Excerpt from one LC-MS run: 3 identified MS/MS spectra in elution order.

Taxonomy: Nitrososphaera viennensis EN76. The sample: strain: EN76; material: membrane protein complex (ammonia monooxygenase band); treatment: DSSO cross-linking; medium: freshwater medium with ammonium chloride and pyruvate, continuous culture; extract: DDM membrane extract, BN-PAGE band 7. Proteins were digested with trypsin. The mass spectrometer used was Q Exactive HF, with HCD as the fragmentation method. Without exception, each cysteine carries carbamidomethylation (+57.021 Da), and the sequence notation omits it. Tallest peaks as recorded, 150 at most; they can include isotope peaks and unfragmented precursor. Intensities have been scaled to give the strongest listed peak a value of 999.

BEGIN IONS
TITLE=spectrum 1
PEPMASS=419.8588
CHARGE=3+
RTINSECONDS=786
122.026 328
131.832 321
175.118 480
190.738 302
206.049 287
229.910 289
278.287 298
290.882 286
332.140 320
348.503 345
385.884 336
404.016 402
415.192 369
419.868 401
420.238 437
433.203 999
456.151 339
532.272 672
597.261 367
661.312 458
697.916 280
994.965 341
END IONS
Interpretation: HTETQEVEER, probable, 90%
Ion assignments:
mz,ion
175.12,y1
415.19,y3-H2O
433.20,y3
532.27,y4
597.26,b5
661.31,y5

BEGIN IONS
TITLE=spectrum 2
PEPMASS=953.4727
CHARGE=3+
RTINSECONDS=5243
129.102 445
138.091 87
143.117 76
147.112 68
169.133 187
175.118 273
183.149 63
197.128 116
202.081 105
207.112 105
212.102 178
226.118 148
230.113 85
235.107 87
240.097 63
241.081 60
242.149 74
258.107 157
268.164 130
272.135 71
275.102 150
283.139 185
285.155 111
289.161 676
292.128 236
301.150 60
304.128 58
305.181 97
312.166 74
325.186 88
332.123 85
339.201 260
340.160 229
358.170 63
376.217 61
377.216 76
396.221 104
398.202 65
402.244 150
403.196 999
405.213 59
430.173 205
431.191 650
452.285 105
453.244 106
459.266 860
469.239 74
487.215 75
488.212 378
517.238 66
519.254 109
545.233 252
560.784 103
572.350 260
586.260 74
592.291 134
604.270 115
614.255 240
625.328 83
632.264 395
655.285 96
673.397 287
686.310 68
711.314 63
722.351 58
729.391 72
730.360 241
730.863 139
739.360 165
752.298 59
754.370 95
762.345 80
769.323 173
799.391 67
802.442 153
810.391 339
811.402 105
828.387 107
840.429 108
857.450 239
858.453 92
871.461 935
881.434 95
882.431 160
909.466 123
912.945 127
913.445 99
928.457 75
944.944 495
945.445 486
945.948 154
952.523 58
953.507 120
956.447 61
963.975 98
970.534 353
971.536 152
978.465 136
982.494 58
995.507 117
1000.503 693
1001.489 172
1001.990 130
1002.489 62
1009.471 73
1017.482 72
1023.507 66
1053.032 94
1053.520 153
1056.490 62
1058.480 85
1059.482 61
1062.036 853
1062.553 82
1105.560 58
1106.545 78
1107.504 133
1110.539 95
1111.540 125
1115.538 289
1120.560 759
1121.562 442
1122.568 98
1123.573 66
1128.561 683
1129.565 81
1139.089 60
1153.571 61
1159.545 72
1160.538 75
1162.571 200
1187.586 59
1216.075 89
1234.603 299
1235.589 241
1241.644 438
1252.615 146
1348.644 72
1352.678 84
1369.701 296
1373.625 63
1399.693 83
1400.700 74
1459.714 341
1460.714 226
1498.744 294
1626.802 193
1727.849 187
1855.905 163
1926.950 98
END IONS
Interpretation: SFGINPLQIPANM[Oxidation]PQNPNVAFSEASAK, confident, 99%
Ion assignments:
mz,ion
129.10,y1-H2O
147.11,y1
207.11,a2
212.10,internal ASA-H2O
230.11,internal ASA
235.11,b2
283.14,internal PAN
285.16,internal GIN
292.13,b3
305.18,y3
325.19,internal INP
339.20,internal PLQ
340.16,internal PQN
376.22,y4
377.22,a4
396.22,internal IPAN
405.21,b4
430.17,internal PANM[Oxidation]
452.29,internal PLQI
453.24,internal NPLQ
519.25,b5
560.78,y11++
592.29,y6
655.29,internal PANM[Oxidation]PQ
729.39,b7
730.36,y14++
730.86,y14++ M+1
739.36,y7
810.39,y8
811.40,y8 M+1
840.43,b8-NH3
857.45,b8
858.45,b8 M+1
909.47,y9
912.95,y18-CH4SO++
913.45,y18-CH4SO++ M+1
944.94,y18++
945.45,y18++ M+1
945.95,y18++ M+2
970.53,b9
971.54,b9 M+1
1001.49,y19++
1001.99,y19++ M+1
1002.49,y19++ M+2
1023.51,y10
1120.56,y11
1121.56,y11 M+1
1122.57,y11 M+2
1123.57,y11 M+3
1234.60,y12
1399.69,b13
1400.70,b13 M+1
1459.71,y14
1460.71,y14 M+1

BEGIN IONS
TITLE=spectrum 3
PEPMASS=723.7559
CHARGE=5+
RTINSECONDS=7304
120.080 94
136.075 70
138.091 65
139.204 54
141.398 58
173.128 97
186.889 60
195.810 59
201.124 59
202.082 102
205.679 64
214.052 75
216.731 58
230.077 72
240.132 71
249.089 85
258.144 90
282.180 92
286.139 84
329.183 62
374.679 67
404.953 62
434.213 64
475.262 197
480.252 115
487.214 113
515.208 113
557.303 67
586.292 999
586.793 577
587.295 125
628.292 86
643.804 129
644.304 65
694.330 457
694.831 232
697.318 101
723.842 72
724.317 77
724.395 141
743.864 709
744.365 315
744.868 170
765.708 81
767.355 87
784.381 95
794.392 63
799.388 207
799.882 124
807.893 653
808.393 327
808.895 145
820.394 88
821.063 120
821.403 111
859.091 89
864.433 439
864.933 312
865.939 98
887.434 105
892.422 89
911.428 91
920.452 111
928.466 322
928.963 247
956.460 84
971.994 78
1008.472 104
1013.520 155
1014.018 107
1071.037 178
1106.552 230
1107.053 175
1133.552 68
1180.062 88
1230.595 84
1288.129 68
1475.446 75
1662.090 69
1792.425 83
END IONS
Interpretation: NDDGLLGVTASITM[Oxidation]ANGIQLQVTDPDRNVDTAQR, probable, 90%
Ion assignments:
mz,ion
173.13,internal VT-CO
201.12,internal VT
202.08,a2
230.08,b2
240.13,internal GVT-H2O
249.09,internal TM[Oxidation]
258.14,internal GVT
286.14,internal DGL
329.18,internal QVT
475.26,y4
480.25,y8++
487.21,a5
515.21,b5
586.29,y10++
586.79,y10++ M+1
587.30,y10++ M+2
628.29,b6
643.80,y11++
644.30,y11++ M+1
694.33,y12++
694.83,y12++ M+1
743.86,y13++
744.37,y13++ M+1
744.87,y13++ M+2
767.36,b8-NH3
784.38,b8
799.39,y14-NH3++
799.88,y14-NH3++ M+1
807.89,y14++
808.39,y14++ M+1
808.90,y14++ M+2
820.39,y22+++
864.43,y15++
864.93,y15++ M+1
928.47,y16++
928.96,y16++ M+1
956.46,b10
1013.52,y18++
1014.02,y18++ M+1